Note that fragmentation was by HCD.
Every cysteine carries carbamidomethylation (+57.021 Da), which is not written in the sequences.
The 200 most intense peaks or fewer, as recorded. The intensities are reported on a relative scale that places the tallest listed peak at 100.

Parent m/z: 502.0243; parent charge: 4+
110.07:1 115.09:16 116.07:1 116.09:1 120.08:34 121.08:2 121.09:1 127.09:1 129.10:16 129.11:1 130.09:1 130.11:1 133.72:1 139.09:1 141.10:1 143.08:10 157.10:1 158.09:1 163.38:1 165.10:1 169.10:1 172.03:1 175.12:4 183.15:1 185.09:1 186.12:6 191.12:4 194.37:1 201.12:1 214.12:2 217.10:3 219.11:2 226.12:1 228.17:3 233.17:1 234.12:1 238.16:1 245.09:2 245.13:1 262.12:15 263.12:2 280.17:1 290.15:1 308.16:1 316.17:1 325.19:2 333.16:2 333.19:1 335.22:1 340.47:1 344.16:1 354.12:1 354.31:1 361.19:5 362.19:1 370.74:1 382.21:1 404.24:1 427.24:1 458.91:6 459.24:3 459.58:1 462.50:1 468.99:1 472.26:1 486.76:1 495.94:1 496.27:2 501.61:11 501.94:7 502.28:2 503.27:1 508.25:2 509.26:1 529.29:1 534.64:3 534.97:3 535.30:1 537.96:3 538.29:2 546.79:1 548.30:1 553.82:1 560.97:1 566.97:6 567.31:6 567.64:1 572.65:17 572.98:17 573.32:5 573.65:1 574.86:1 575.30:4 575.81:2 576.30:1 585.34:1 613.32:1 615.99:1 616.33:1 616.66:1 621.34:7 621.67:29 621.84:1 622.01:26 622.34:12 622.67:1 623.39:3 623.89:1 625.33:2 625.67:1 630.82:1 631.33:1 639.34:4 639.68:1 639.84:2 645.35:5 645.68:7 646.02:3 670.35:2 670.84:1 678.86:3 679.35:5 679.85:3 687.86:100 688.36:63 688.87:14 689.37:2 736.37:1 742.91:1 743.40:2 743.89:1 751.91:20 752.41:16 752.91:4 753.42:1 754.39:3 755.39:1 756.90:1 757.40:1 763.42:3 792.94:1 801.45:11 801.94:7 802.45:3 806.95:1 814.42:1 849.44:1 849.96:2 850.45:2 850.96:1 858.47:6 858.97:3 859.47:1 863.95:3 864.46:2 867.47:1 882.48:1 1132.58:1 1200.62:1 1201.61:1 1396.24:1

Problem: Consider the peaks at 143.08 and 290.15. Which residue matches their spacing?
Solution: A gap of 147.07 fits phenylalanine (F), residue mass 147.07.

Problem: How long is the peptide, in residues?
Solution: It has 18 residues.

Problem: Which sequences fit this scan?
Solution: AAFNVKPQGSRLDLFGER
ID confidence: firm

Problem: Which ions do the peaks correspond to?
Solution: 115.09 (a2) | 116.09 (a2 13C) | 120.08 (F immonium) | 121.08 (F immonium 13C) | 129.11 (R immonium) | 143.08 (b2) | 158.09 (y1-NH3) | 175.12 (y1) | 186.12 (internal NV-CO) | 191.12 (internal AF-CO) | 214.12 (internal NV) | 219.11 (internal AF) | 226.12 (internal PQ) | 228.17 (internal VK) | 234.12 (internal FN-CO) | 262.12 (internal FN) | 263.12 (internal FN 13C) | 290.15 (b3) | 333.16 (internal AFN) | 344.16 (y3-NH3) | 361.19 (y3) | 362.19 (y3 13C) | 458.91 (y12+++) | 459.24 (y12+++ 13C) | 459.58 (y12+++ 13C2) | 508.25 (y4) | 509.26 (y4 13C) | 534.64 (y14+++) | 534.97 (y14+++ 13C) | 535.30 (y14+++ 13C2) | 572.65 (y15+++) | 572.98 (y15+++ 13C) | 573.32 (y15+++ 13C2) | 573.65 (y15+++ 13C3) | 575.30 (y10++) | 575.81 (y10++ 13C) | 576.30 (y10++ 13C2) | 621.34 (y5) | 621.67 (y16+++) | 622.01 (y16+++ 13C) | 622.34 (y16+++ 13C2) | 622.67 (y16+++ 13C3) | 630.82 (y11-NH3++) | 631.33 (y11-NH3++ 13C) | 639.34 (y11++) | 639.84 (y11++ 13C) | 645.35 (y17+++) | 645.68 (y17+++ 13C) | 646.02 (y17+++ 13C2) | 678.86 (y12-H2O++) | 679.35 (y12-NH3++) | 679.85 (y12-NH3++ 13C) | 687.86 (y12++) | 688.36 (y12++ 13C) | 688.87 (y12++ 13C2) | 736.37 (y6) | 742.91 (y13-H2O++) | 743.40 (y13-NH3++) | 751.91 (y13++) | 752.41 (y13++ 13C) | 752.91 (y13++ 13C2) | 753.42 (y13++ 13C3) | 801.45 (y14++) | 801.94 (y14++ 13C) | 802.45 (y14++ 13C2) | 849.44 (y7) | 849.96 (y15-NH3++) | 850.45 (y15-NH3++ 13C) | 858.47 (y15++) | 858.97 (y15++ 13C) | 859.47 (y15++ 13C2) | 1132.58 (y10-NH3)

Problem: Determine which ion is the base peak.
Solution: The peak at m/z 687.86 is y12++: the last 12 residues (PQGSRLDLFGER), charge 2+.